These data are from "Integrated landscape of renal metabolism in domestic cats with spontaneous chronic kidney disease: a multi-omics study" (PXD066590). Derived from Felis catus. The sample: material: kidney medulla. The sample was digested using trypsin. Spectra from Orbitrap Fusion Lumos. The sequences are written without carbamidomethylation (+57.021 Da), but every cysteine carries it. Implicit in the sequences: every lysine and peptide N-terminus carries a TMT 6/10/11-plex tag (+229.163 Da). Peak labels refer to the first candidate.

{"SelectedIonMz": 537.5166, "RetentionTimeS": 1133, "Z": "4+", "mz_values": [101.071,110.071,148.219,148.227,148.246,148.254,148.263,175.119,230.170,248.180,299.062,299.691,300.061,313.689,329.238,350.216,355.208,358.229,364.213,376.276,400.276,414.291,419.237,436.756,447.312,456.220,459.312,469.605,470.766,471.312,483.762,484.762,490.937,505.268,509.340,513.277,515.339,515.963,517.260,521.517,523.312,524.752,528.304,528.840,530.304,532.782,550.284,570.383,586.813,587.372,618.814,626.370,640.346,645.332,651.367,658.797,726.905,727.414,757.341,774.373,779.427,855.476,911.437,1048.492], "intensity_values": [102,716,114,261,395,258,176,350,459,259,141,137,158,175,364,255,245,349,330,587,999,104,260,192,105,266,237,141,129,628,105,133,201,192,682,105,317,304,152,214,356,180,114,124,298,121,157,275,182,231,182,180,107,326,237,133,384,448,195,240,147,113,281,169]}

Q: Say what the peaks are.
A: 101.071 imm Q, 110.071 imm H, 175.119 y1, 230.170 intact tag, 358.229 b1, 456.220 y7^2+, 471.312 b2, 484.762 b6^2+, 513.277 y4-NH3, 521.517 precursor-CH4SO^4+, 524.752 y8^2+, 530.304 y4, 550.284 b7^2+, 570.383 b3, 618.814 b8^2+, 645.332 y5, 658.797 y10^2+, 757.341 y6-NH3, 774.373 y6, 911.437 y7, 1048.492 y8

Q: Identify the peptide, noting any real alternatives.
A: QLVM[+15.9949]NHMHHEDQQVR
ID confidence: very likely

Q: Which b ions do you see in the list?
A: b1, b2, b3, b6, b7 and b8.

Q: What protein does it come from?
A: V-type proton ATPase subunit H (ATP6V1H, A0ABI7XEG8), residues 435 to 449.

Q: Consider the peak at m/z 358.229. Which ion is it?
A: The signal at m/z 358.229 corresponds to b1, namely the first residue (Q), charge 1+.

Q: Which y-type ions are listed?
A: y1, y4, y5, y6, y7, y8 and y10.